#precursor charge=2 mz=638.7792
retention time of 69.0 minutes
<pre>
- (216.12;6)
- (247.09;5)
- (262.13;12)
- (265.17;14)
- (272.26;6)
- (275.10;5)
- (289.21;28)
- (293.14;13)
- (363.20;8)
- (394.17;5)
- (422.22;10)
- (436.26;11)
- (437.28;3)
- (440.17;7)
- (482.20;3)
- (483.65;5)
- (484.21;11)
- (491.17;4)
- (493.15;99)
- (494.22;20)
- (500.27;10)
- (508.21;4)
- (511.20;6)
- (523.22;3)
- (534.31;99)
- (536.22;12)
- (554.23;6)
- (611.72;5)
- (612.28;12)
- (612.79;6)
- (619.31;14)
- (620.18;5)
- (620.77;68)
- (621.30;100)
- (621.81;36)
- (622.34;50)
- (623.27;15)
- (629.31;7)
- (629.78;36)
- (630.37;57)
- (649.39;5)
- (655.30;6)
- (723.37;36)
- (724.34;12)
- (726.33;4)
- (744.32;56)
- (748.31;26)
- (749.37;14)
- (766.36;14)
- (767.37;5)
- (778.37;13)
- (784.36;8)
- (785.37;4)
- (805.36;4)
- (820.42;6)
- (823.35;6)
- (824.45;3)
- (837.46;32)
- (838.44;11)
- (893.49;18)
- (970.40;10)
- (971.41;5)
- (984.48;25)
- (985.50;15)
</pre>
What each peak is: 289.21: y2, 436.26: y3, 622.34: y5, 723.37: y6, 837.46: y7, 984.48: y8, 293.14: b2, 440.17: b3, 554.23: b4, 655.30: b5, 784.36: b6, 820.42: y7-NH3, 275.10: b2-H2O, 422.22: b3-H2O, 536.22: b4-H2O, 766.36: b6-H2O, 823.35: b7-H2O, 970.40: b8-H2O, 265.17: a2, 493.15: y4 or y8++, 629.78: p-H2O++, 437.28: y3 13C, 623.27: y5 13C, 724.34: y6 13C, 785.37: b6 13C, 838.44: y7 13C, 985.50: y8 13C
Best candidate: EYFNTEGFNR
Match probability: 99%
Calculated mass: 1275.5520 Da; Intensity explained: 43%; Bonds covered: 7 of 9; Organism: Prymnesium parvum

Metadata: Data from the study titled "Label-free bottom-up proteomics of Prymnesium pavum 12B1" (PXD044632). The sample is from Prymnesium parvum. Sample details: strain: 12B1; material: lyophilized cell pellet; extract: tryptic peptides (urea/SDS lysate). Proteins were proteolysed with trypsin. Measured on Orbitrap Fusion (CID). Fragment masses are of low resolution, good to about 0.5 m/z.